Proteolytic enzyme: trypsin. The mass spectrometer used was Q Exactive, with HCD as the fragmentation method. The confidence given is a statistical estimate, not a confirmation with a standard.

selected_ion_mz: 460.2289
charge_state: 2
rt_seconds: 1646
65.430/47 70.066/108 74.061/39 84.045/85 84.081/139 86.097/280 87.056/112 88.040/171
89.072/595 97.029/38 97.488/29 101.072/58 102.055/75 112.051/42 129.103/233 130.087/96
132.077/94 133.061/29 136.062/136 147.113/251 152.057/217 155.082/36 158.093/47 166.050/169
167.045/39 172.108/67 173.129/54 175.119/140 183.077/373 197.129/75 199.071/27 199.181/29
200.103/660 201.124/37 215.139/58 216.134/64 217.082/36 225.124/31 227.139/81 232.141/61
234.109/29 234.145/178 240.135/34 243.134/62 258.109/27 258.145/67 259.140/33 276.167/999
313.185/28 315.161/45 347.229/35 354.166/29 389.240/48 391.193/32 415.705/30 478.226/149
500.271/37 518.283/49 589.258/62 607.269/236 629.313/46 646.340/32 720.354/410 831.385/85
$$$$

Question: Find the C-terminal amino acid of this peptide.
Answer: Arginine [R].

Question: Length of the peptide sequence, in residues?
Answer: Number of residues: 8.

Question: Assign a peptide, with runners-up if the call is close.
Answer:
1. AQLESDTR - 99%

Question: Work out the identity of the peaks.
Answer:
* 74.061 = imm T
* 84.045 = imm E-18
* 86.097 = imm L/I
* 88.040 = imm D
* 101.072 = imm Q
* 102.055 = imm E
* 158.093 = y1-17
* 172.108 = a2
* 175.119 = y1
* 183.077 = b2-17
* 199.071 = internal ES-18
* 200.103 = b2
* 215.139 = internal LE-28
* 217.082 = internal ES
* 225.124 = internal LE-18
* 243.134 = internal LE
* 259.140 = y2-17
* 276.167 = y2
* 313.185 = b3
* 391.193 = y3
* 415.705 = y7-18^2
* 478.226 = y4
* 589.258 = y5-18
* 607.269 = y5
* 720.354 = y6
* 831.385 = y7-17

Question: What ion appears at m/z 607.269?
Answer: m/z 607.269 is due to y5, that is, the last 5 residues (ESDTR), charge 1+.

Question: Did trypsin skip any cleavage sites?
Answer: No site was missed.

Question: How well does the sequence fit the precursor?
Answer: A theoretical m/z of 460.2276 puts the error at +2.8 ppm.